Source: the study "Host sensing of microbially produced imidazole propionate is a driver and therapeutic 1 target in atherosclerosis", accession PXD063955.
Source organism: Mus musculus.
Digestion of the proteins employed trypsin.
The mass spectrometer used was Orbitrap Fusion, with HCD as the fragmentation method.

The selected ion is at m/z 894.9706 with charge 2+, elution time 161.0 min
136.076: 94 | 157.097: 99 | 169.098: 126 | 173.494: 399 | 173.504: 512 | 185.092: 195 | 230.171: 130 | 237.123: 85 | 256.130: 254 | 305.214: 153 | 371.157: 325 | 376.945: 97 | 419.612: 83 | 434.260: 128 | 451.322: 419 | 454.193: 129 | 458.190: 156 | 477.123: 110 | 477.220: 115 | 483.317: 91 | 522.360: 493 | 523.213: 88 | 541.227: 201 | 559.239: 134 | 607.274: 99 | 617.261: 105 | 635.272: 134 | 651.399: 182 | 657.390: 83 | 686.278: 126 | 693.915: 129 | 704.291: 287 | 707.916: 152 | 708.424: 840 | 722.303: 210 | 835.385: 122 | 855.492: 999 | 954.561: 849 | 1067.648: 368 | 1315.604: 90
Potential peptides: {"SPASDTYIVFGEAK[TMTpro]": "very high, 99%"}
Formula: C75[13C]7H126N16[15N]2O26; Theoretical neutral mass: 1787.9266 Da; Error: +0.0 ppm; Bond coverage: 11 of 13; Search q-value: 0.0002; Protein match: Nascent polypeptide-associated complex subunit alpha (Naca, Q60817); Organism: Mus musculus; Residues the ladder does not order: S1-P2, S4-D5
Assignments:
* 136.076 = imm(Y)
* 157.097 = a2
* 169.098 = internal PA
* 185.092 = b2
* 256.130 = b3
* 305.214 = tag ion
* 371.157 = internal PASD
* 451.322 = y1
* 458.190 = b5
* 522.360 = y2
* 541.227 = b6-18
* 559.239 = b6
* 635.272 = internal PASDTY
* 651.399 = y3
* 704.291 = b7-18
* 708.424 = y4
* 722.303 = b7
* 835.385 = b8
* 855.492 = y5
* 954.561 = y6
* 1067.648 = y7